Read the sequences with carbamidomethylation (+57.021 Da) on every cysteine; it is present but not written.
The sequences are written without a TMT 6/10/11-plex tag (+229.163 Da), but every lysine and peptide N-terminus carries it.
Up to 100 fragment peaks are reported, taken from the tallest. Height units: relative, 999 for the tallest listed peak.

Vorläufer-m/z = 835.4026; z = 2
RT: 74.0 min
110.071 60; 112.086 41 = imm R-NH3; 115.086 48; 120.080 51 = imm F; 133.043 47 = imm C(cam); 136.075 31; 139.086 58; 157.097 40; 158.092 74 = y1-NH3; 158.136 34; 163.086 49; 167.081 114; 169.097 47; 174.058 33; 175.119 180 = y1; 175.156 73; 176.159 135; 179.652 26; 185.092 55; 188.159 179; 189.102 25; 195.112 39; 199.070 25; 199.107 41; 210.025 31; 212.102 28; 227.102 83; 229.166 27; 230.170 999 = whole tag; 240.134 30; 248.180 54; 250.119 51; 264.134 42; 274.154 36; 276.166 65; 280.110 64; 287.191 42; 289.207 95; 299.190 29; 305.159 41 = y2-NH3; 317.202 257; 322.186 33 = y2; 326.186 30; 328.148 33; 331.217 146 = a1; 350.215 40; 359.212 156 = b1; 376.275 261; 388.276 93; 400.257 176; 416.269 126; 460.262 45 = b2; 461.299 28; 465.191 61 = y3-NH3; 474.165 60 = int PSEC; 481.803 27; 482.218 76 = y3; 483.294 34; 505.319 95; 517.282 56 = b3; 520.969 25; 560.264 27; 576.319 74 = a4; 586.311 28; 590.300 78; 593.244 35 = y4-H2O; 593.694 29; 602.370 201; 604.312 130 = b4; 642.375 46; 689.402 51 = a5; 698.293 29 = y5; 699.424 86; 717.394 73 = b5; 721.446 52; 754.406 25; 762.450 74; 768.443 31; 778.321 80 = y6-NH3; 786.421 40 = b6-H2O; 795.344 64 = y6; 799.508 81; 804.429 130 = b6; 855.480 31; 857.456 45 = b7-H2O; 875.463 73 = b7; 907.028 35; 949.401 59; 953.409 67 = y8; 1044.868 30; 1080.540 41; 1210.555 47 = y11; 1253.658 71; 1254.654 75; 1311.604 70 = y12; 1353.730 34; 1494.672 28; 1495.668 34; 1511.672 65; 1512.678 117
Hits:
1) ETGSISAPSECFR (confidence 99%)
PTMs: only the fixed ones | Chemical formula: C67[13C]4H113N18[15N]O25S | Precursor mass error: -4.4 ppm | Share of listed intensity explained: 41% | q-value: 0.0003 | Taxon: Homo sapiens

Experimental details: The sample originates from Homo sapiens. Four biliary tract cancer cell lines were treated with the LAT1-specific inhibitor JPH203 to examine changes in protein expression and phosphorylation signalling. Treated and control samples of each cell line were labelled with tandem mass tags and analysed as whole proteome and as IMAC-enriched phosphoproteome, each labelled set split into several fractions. Sample conditions: strain: KKU-213; material: biliary tract cancer cells; extract: whole proteome. Enzyme used for proteolysis: trypsin. What were the spectra measured on? Q Exactive.